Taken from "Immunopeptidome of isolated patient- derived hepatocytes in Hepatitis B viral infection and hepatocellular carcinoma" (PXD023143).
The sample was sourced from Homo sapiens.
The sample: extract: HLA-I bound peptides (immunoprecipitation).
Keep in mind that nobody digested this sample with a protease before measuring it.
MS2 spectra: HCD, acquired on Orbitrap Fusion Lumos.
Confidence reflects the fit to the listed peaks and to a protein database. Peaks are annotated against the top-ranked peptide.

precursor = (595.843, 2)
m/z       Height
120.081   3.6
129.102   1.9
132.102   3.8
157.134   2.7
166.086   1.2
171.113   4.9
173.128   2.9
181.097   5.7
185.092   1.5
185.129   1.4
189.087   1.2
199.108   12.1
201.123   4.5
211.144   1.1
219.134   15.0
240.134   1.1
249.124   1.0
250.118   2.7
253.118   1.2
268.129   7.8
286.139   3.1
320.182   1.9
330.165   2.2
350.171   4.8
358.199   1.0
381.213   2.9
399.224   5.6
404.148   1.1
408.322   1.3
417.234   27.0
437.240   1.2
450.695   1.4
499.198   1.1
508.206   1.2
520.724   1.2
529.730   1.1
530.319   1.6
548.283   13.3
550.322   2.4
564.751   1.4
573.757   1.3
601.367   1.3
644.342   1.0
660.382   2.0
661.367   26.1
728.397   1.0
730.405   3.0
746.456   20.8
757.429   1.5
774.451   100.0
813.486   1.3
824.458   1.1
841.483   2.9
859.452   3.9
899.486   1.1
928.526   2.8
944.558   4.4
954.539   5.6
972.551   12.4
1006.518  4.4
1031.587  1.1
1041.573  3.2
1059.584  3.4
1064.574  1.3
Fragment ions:
132.10 y_1 +L
219.13 y_2 +S
320.18 y_3 +T
417.23 y_4 +P
530.32 y_5 +L
548.28 b_4
661.37 b_5 +L
774.45 b_6 +L
972.55 b_8 +PT
1059.58 b_9 +S
201.12 y_2-H2O
399.22 y_4-H2O
644.34 b_5-NH3
757.43 b_6-NH3
954.54 b_8-H2O
1041.57 b_9-H2O
746.46 a_6
944.56 a_8
1031.59 a_9
171.11 int. PT-CO
181.10 int. PT-H2O
189.09 int. TS
199.11 int. PT
211.14 int. LP
268.13 int. PTS-H2O
286.14 int. PTS
Proposed sequence: RYIDLLPTSL (0.50) / RYIDLIPTSL (0.50)
Precursor neutral mass: 1189.671 Da
Likely co-fragmented peptide: ALFEEELARL/2 at m/z 595.82, with b_2 185.13, y_5 601.37, y_6 730.41, y_7 859.45, y_8 1006.52